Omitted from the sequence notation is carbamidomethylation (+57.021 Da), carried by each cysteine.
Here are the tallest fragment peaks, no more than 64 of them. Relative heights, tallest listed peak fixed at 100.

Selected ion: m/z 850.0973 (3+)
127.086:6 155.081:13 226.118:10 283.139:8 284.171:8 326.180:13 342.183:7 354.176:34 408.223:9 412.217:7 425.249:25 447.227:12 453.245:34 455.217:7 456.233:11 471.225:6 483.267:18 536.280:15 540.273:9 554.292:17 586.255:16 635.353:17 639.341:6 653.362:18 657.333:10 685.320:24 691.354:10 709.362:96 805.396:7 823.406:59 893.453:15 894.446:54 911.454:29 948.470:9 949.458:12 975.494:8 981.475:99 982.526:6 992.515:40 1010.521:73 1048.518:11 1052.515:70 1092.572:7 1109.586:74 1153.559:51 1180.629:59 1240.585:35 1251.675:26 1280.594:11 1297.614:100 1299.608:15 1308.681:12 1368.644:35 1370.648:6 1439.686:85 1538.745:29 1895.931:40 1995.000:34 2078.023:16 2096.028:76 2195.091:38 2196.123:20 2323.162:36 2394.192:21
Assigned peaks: 284.171 (y2 +HK); 483.267 (y4 +AQ); 709.362 (y6 +PE); 823.406 (y7 +N); 894.446 (y8 +A); 981.475 (y9 +S); 1052.515 (y10 +A); 1153.559 (y11 +T); 1240.585 (y12 +S); 1297.614 (y13 +G); 1368.644 (y14 +A); 1439.686 (y15 +A); 1538.745 (y16 +V); 1895.931 (y20); 948.470 (y20++); 1995.000 (y21 +V); 2096.028 (y22 +T); 1048.518 (y22++); 2195.091 (y23 +V); 2323.162 (y25 +GA); 2394.192 (y26 +A); 155.081 (b2 +GP); 226.118 (b3 +A); 283.139 (b4 +G); 354.176 (b5 +A); 453.245 (b6 +V); 554.292 (b7 +T); 653.362 (b8 +V); 911.454 (b11 +GNS); 1010.521 (b12 +V); 1109.586 (b13 +V); 1180.629 (b14 +A); 1251.675 (b15 +A); 1308.681 (b16 +G); 691.354 (y6-H2O); 805.396 (y7-H2O); 1280.594 (y13-NH3); 2078.023 (y22-H2O); 536.280 (b7-H2O); 635.353 (b8-H2O); 893.453 (b11-H2O); 992.515 (b12-H2O); 1092.572 (b13-NH3); 127.086 (a2); 326.180 (a5); 425.249 (a6); 982.526 (a12)
Putative peptide: GPAGAVTVGNSVVAAGSTASANPEAQHK (prob. 90%); else PGAGAVTVGNSVVAAGSTASANPEAQHK (prob. 10%)
Modifications: none | Precursor error: +0.9 ppm | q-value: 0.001 | Precursor neutral mass: 2547.270 Da | Residues the ladder does not order: G1-P2, G9-S11, P23-E24, A25-Q26, H27-K28

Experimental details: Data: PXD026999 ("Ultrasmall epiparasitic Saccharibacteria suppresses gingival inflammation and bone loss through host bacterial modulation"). This sample is of Schaalia odontolytica origin. Digested with trypsin. Measurements were performed with Orbitrap Fusion as the instrument.